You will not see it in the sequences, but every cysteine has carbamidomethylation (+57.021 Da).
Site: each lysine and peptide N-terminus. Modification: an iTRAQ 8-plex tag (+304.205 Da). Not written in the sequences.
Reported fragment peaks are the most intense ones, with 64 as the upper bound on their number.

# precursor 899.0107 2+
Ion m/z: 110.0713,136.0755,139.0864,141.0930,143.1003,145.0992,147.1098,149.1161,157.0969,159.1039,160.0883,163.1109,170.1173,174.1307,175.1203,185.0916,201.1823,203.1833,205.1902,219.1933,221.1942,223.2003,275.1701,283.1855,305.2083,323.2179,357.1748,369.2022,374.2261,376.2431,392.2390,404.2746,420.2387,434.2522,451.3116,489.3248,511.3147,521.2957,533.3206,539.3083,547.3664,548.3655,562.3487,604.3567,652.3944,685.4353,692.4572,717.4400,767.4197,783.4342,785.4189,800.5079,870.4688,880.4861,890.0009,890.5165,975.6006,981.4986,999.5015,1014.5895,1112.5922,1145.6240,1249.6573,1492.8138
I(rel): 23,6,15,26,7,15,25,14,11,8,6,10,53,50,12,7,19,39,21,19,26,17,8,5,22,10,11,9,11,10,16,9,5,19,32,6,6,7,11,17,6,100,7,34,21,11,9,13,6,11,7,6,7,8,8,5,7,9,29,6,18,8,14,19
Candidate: SFLMSEIHPK
ID confidence: 99%
Calculated monoisotopic mass: 1796.0116 Da | Error: -2.6 ppm | Intensity explained: 34% | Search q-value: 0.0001 | Neutral mass: 1796.007 Da | Termini: one end was not made by the enzyme | Stretches of unproven order: none
Labelled peaks:
| m/z | ion |
|---|---|
| 451.3116 | y1 |
| 548.3655 | y2 |
| 685.4353 | y3 |
| 1014.5895 | y6 |
| 1145.6240 | y7 |
| 392.2390 | b1 |
| 539.3083 | b2 |
| 652.3944 | b3 |
| 783.4342 | b4 |
| 870.4688 | b5 |
| 999.5015 | b6 |
| 1112.5922 | b7 |
| 1249.6573 | b8 |
| 521.2957 | b2-H2O |
| 981.4986 | b6-H2O |
| 511.3147 | a2 |
| 890.0009 | p-H2O++ |
| 890.5165 | p-NH3++ |
| 110.0713 | imm H |

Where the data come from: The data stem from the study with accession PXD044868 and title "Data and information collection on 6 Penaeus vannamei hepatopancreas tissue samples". Origin (species): Penaeus vannamei. Recorded for this sample: material: hepatopancreas; treatment: white spot syndrome virus infection; time: 12 h post infection. Protein digestion was performed with trypsin. The measurements were made on Q Exactive HF.